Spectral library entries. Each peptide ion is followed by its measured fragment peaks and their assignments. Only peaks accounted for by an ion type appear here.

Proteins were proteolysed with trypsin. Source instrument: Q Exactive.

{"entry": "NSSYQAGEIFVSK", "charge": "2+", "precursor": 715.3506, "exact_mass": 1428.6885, "mass": [202.08, 136.08, 234.14, 850.46, 480.28, 271.10, 779.43, 174.09, 333.21, 300.15, 961.50, 223.11, 129.10, 147.11, 185.05, 120.08, 292.13, 101.07, 187.07, 129.07, 258.11, 593.36, 130.09, 371.19, 216.13, 289.11, 447.22, 184.07, 200.10, 251.10, 1141.59, 261.16, 480.76, 386.17, 247.14, 434.16, 722.40, 960.50, 243.13], "I": [999, 899, 788, 616, 546, 509, 441, 374, 326, 300, 270, 260, 244, 211, 207, 198, 195, 194, 191, 168, 160, 144, 139, 126, 118, 112, 108, 102, 95, 93, 85, 80, 78, 74, 64, 53, 50, 48, 47], "annotation": ["b(2)", "immonium Y", "y(2)", "y(8)", "y(4)", "b(3)-H2O", "y(7)", "a(2)", "y(3)", "internal GEI", "y(9)-NH3", "internal SY-CO", "y(1)-H2O", "y(1)", "b(2)-NH3", "immonium F", "internal YQ", "immonium Q", "internal GE", "internal AG", "internal AGE", "y(5)", "y(1)-NH3", "internal AGEI", "y(2)-H2O", "b(3)", "internal GEIF", "b(2)-H2O", "internal QA", "internal SY", "y(10)", "internal IF", "y(9)-H2O++", "internal QAGE", "internal FV", "b(4)-H2O", "y(6)", "y(9)-H2O", "internal EI"]}
How sure: almost certain

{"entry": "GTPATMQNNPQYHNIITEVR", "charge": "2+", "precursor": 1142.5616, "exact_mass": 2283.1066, "mass": [1369.72, 2126.06, 981.55, 1144.61, 1483.77, 1856.90, 1597.80, 844.49, 504.28, 617.36, 2109.01, 274.19, 175.12, 1725.85, 252.13, 270.15, 257.16, 730.45, 1272.67, 1055.01, 410.21, 640.29], "I": [999, 332, 257, 235, 204, 191, 147, 141, 131, 131, 130, 114, 97, 78, 60, 58, 44, 44, 43, 32, 25, 21], "annotation": ["y(11)", "y(18)", "y(8)", "y(9)", "y(12)", "y(15)", "y(13)", "y(7)", "y(4)", "y(5)", "y(18)-NH3", "y(2)", "y(1)", "y(14)", "internal TPA-H2O", "internal TPA", "y(2)-NH3", "y(6)", "y(10)", "y(18)-NH3++", "b(5)-H2O", "internal PQYHN"]}
How sure: almost certain